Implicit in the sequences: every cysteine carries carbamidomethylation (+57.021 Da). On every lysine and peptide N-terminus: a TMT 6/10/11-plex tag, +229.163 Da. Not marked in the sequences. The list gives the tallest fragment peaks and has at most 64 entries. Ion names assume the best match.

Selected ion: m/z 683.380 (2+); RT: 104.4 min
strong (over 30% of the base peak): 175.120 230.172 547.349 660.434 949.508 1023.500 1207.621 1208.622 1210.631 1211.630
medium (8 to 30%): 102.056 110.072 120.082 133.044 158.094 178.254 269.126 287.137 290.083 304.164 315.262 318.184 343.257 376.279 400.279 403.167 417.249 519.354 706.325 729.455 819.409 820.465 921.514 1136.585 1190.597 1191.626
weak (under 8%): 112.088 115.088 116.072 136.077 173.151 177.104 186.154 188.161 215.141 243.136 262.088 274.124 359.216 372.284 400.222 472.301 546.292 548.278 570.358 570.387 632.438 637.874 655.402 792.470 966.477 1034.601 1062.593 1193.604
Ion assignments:
- y1, 175.120
- y2, 304.164
- y3, 417.249
- y4, 546.292
- y5, 706.325
- y6, 819.409
- y7, 966.477
- y8, 1023.500
- b1, 343.257
- b2, 400.279
- b3, 547.349
- b4, 660.434
- b5, 820.465
- b6, 949.508
- b7, 1062.593
- y1-NH3, 158.094
- y2-NH3, 287.137
- y3-NH3, 400.222
- a1, 315.262
- a2, 372.284
- a3, 519.354
- a4, 632.438
- a5, 792.470
- a6, 921.514
- a7, 1034.601
- internal-EI-CO, 215.141
- internal-EI, 243.136
- internal-CE-CO, 262.088
- internal-LC, 274.124
- internal-CE, 290.083
- internal-GFL, 318.184
- internal-LCE, 403.167
- imm(E), 102.056
- imm(R-NH3), 112.088
- imm(F), 120.082
- imm(C(cam)), 133.044
- intact tag, 230.172
Candidate: LGFLCEIER
Posterior probability: 99%
Modifications: only the fixed ones; Chemical formula: C58[13C]4H101N14[15N]O17S; Share of listed intensity explained: 64%; Bond coverage: 8 of 8; Protein's organism: Desulfitobacterium hafniense; Precursor neutral mass: 1364.745 Da; Order taken from the database: none

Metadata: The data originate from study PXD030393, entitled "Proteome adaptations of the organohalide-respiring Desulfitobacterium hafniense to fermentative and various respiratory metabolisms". Sample source (organism): Desulfitobacterium hafniense DCB-2. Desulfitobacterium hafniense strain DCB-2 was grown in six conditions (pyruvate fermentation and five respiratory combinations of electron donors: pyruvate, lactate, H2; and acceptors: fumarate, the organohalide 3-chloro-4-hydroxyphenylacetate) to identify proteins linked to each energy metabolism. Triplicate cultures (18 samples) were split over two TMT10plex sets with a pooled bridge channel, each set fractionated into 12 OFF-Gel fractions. Sample details: strain: DCB-2; material: cells; extract: OFF-Gel peptide fraction; fraction: 02. Enzyme: trypsin. Spectra were recorded on Orbitrap Fusion Lumos using HCD fragmentation.